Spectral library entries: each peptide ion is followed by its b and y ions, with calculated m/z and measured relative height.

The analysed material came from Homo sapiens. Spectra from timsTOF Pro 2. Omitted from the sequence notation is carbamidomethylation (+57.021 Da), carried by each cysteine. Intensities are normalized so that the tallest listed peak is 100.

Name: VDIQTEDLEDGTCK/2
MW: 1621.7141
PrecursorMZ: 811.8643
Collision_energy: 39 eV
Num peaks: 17
215.103 100 b2
307.143 56 y2
328.187 76 b3
408.191 80 y3
456.245 64 b4
465.213 57 y4
557.293 45 b5
580.240 86 y5
686.336 29 b6
709.282 79 y6
801.362 83 b7
822.366 62 y7
937.393 53 y8
1043.489 54 b9
1066.436 95 y9
1167.483 43 y10
1295.542 64 y11

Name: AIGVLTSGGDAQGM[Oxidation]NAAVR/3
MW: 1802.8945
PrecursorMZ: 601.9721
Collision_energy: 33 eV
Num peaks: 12
341.218 54 b4
416.262 61 y4
530.305 89 y5
555.350 65 b6
675.807 100 y14++
677.340 20 y6
734.361 43 y7
862.420 30 y8
871.452 22 b10
933.457 59 y9
942.489 57 b11
1048.484 34 y10

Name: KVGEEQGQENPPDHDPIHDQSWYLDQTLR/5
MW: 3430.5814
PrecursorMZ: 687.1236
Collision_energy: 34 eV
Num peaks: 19
364.682 14 b7++
389.251 76 y3
414.235 38 b4
493.233 63 b9++
517.309 78 y4
543.277 53 b5
632.336 100 y5
671.336 33 b6
728.357 23 b7
745.420 57 y6
908.484 40 y7
935.932 7 b17++
985.458 20 b9
1061.975 32 b19++
1099.501 29 b10
1118.525 46 y18++
1167.051 30 y19++
1169.520 23 b21++
1408.634 17 b13

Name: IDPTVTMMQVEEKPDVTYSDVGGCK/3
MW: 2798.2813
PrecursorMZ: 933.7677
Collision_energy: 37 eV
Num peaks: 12
427.219 51 b4
520.255 57 y5
526.287 75 b5
635.282 66 y6
649.290 100 y12++
713.338 37 y13++
722.314 46 y7
891.914 58 y16++
986.425 37 y9
1085.493 54 y10
1137.508 36 y20++
1187.042 31 y21++

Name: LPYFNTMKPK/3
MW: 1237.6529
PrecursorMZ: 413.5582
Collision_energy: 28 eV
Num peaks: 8
244.166 32 y2
372.261 100 y3
503.301 44 y4
604.349 57 y5
635.319 29 b5
718.392 25 y6
865.460 88 y7
1028.523 43 y8

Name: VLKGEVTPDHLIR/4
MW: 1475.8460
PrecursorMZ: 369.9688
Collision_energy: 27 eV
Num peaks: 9
401.287 100 y3
426.240 89 y7++
538.346 89 y4
626.387 51 b6
632.854 78 y11++
653.373 81 y5
750.426 59 y6
851.473 71 y7
950.542 57 y8

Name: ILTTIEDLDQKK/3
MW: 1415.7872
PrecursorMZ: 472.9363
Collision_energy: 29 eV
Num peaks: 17
275.208 42 y2
403.266 39 y3
429.271 36 b4
438.227 39 y7++
494.769 28 y8++
518.293 39 y4
545.293 58 y9++
595.817 39 y10++
631.377 36 y5
652.359 23 y11++
671.397 23 b6
746.404 50 y6
786.424 21 b7
875.447 100 y7
988.531 19 y8
1089.579 20 y9
1190.626 13 y10

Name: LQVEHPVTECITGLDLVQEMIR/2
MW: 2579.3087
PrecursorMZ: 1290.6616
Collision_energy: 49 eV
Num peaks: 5
470.261 95 b4
607.320 100 b5
676.345 98 y5
775.413 51 y6
803.441 82 b7

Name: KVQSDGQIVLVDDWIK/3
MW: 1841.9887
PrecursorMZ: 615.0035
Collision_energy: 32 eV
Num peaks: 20
260.197 35 y2
356.229 28 b3
428.730 20 b8++
446.276 30 y3
478.264 47 b9++
534.806 15 b10++
558.288 38 b5
561.303 36 y4
614.850 55 y10++
615.310 31 b6
676.330 79 y5
743.368 79 b7
744.391 37 y13++
775.398 100 y6
808.420 42 y14++
856.452 49 b8
888.483 38 y7
955.521 44 b9
987.551 14 y8
1100.635 28 y9

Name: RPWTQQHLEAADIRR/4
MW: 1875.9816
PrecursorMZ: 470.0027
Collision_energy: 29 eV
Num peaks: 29
222.656 51 y3++
331.220 30 y2
351.206 56 y6++
399.206 28 b6++
415.728 48 y7++
440.240 30 b3
444.304 100 y3
467.736 38 b7++
472.270 52 y8++
524.278 60 b8++
540.799 62 y9++
541.288 27 b4
559.331 2 y4
588.799 32 b9++
604.828 38 y10++
624.318 44 b10++
630.368 31 y5
659.836 48 b11++
668.858 25 y11++
669.347 17 b5
701.405 21 y6
717.350 50 b12++
719.381 31 y12++
797.405 64 b6
812.421 33 y13++
830.448 14 y7
934.464 15 b7
1047.548 25 b8
1208.649 18 y10

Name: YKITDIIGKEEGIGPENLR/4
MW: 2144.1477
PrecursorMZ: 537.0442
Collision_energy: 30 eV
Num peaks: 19
292.166 37 b2
314.674 57 y5++
402.246 40 y3
405.250 47 b3
531.289 100 y4
621.324 38 b5
621.328 8 y11++
628.341 42 y5
649.839 27 y12++
674.361 55 b12++
685.363 38 y6
706.381 59 y13++
734.408 20 b6
847.492 23 b7
855.468 36 y8
904.514 23 b8
984.511 54 y9
1032.609 36 b9
1113.553 20 y10

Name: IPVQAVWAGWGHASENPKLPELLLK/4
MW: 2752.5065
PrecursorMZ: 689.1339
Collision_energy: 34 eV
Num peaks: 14
413.276 16 y7++
438.271 78 b4
486.365 100 y4
608.377 44 b6
712.460 72 y6
726.427 87 y13++
794.456 42 b7
794.956 76 y14++
795.397 52 b15++
825.544 61 y7
852.418 70 b16++
980.536 65 y18++
1073.576 72 y19++
1451.847 46 y13